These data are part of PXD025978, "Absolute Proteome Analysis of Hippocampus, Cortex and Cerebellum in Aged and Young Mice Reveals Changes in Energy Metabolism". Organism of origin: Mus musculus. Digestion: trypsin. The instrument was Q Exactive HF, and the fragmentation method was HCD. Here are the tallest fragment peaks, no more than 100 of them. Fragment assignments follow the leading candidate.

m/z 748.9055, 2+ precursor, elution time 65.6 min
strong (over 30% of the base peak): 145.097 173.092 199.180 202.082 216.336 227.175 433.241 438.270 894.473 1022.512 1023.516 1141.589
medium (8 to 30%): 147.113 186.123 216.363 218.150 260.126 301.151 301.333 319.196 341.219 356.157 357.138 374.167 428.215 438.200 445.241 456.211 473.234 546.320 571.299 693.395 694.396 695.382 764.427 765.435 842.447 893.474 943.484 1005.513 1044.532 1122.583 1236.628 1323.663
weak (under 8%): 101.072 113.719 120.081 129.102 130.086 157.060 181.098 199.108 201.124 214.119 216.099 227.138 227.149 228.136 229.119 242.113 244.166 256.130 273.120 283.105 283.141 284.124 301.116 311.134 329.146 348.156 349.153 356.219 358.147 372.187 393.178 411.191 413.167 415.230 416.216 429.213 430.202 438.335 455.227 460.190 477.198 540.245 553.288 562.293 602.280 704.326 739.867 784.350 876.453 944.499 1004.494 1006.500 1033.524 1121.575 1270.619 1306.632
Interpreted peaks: 438.27: y4+, 199.18: a2+, 227.18: b2+, 1141.59: y10+, 571.30: y10++, 1236.63: b11-NH3+, 943.48: y8+, 341.22: y3+, 842.45: y7+, 695.38: y6+, 147.11: y1+, 1044.53: y9+, 101.07: imm(Q), 1270.62: y11+, 356.22: b3+, 704.33: PTTFQE internal, 227.14: y2-NH3+, 244.17: y2+, 120.08: imm(F), 130.09: y1-NH3+, 129.10: y1-H2O+, 562.29: y10-H2O++
Proposed sequence: ILEPTTFQEPPPK (0.99)
Modified residues: none; Matched intensity: 26%; Bond coverage: 10 of 12; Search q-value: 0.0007; Species: Mus musculus; Precursor neutral mass: 1495.796 Da; Order not shown by the fragments: Q8-E9